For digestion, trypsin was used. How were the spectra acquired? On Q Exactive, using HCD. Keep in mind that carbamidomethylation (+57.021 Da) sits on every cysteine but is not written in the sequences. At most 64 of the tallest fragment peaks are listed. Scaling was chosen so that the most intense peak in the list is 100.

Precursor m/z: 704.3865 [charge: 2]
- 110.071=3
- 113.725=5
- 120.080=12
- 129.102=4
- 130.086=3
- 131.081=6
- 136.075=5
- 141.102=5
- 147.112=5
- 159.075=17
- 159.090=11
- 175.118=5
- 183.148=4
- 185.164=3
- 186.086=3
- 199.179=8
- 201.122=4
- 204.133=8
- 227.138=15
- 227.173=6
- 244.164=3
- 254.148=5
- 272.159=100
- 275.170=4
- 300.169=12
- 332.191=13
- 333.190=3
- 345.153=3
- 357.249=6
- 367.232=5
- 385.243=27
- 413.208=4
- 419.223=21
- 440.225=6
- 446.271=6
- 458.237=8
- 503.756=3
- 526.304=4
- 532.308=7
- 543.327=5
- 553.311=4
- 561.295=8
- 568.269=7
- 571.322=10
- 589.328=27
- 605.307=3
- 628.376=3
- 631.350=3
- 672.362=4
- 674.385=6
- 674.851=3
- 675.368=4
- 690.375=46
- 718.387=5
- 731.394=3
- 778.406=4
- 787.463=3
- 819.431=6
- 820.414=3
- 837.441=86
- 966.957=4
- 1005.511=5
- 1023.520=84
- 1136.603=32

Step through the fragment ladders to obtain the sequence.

The precursor is at m/z 704.3865, its charge is 2+, and its neutral mass is 1406.758 Da.

y series, C-terminal residue first, counted from water plus a proton (19.018):
y1 147.112: +128.094 = K
y2 204.133: +57.021 = G
y3 275.170: +71.037 = A
y4 332.191: +57.021 = G
y5 419.223: +87.032 = S
y6 532.308: +113.085 = L/I
y7 589.328: +57.020 = G
y8 690.375: +101.047 = T
y9 837.441: +147.066 = F
y10 1023.520: +186.079 = W
y11 1136.603: +113.083 = L/I
MH+ minus the last y ion: 271.16 = an open gap

b ions: N-terminus first, starting mass one proton (1.007):
b2 159.075: +158.068 = a gap (could be A + S, or G + T, in either order)
b3 272.159: +113.084 = L/I
b4 385.243: +113.084 = L/I
b5 571.322: +186.079 = W
b6 718.387: +147.065 = F
b7 819.431: +101.044 = T

What the steps support is [158.068]LLWFTGLSGAGK; they leave the rest open. Leu and Ile weigh the same, so both are written L.

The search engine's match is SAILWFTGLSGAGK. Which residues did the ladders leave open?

158.068: SA, 158.069 by calculation
Peptide mass: 1406.756 Da (calculated).

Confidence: 99%
Identified fragments: 147.112 is y1+ +K | 204.133 is y2+ +G | 275.170 is y3+ +A | 332.191 is y4+ +G | 419.223 is y5+ +S | 532.308 is y6+ +L | 589.328 is y7+ +G | 690.375 is y8+ +T | 837.441 is y9+ +F | 1023.520 is y10+ +W | 1136.603 is y11+ +L | 159.075 is b2+ +SA | 272.159 is b3+ +I | 385.243 is b4+ +L | 571.322 is b5+ +W | 718.387 is b6+ +F | 819.431 is b7+ +T | 129.102 is y1-H2O+ | 130.086 is y1-NH3+ | 672.362 is y8-H2O+ | 820.414 is y9-NH3+ | 1005.511 is y10-H2O+ | 254.148 is b3-H2O+ | 367.232 is b4-H2O+ | 553.311 is b5-H2O+ | 131.081 is a2+ | 244.164 is a3+ | 357.249 is a4+ | 543.327 is a5+ | 186.086 is int(GAG) | 199.179 is int(IL-CO) | 201.122 is int(LS) | 227.173 is int(IL) | 300.169 is int(LW) | 120.080 is immonium F | 159.090 is immonium W